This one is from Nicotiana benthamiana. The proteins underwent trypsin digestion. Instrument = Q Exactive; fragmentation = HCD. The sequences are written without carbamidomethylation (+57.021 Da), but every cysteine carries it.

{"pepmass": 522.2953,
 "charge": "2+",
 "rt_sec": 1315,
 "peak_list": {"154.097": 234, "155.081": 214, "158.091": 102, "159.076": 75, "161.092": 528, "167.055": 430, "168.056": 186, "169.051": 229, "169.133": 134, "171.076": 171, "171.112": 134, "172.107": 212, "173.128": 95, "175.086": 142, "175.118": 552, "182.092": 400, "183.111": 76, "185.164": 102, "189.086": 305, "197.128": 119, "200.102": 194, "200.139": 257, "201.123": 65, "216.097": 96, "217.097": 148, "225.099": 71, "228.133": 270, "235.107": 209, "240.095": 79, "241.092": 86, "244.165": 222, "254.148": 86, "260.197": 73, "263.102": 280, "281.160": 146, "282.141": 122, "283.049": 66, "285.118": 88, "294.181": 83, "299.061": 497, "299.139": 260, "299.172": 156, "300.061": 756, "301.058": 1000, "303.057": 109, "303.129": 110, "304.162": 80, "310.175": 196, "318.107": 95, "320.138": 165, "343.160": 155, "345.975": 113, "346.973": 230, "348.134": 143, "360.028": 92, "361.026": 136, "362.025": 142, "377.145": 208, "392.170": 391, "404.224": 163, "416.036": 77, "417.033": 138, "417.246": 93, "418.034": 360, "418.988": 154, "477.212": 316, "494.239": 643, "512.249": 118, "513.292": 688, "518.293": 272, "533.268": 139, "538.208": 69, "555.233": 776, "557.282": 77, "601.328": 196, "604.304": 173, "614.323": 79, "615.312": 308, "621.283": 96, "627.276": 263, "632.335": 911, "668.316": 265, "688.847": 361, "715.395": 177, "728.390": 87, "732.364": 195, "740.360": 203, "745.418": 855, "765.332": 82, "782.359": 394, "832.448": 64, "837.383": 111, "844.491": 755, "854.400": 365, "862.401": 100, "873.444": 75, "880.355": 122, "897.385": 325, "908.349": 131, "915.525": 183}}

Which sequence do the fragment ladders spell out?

The precursor is at m/z 522.2953, its charge is 2+, and its neutral mass is 1042.576 Da.

Reading the y ions from the C-terminus, with water plus a proton (19.018) as the start:
y1 175.118: +156.100 = R
y2 304.162: +129.044 = E
y3 417.246: +113.084 = L/I
y4 518.293: +101.047 = T
y5 632.335: +114.042 = N
y6 745.418: +113.083 = L/I
y7 844.491: +99.073 = V
y8 915.525: +71.034 = A
MH+ minus the last y ion: 128.06 = Q

b series read N-terminus first; origin at a proton (1.007):
b2 200.102: +199.095 = a gap that may be A + Q (this step gives no order)
b3 299.172: +99.070 = V

Assigned peptide QAVINTLER, theoretical mass 1042.577 Da. The ladders do not distinguish L from I.

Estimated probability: 0.99
Fragment ions:
y1-NH3	158.09
a2	172.11
y1	175.12
b2-H2O	182.09
b2	200.10
b3-H2O	281.16
b3-NH3	282.14
b3	299.17
y2	304.16
y3	417.25
parent-H2O 2+	513.29
y4	518.29
y5-H2O	614.32
y5-NH3	615.31
y5	632.34
y6-NH3	728.39
y6	745.42
y7	844.49
y8	915.53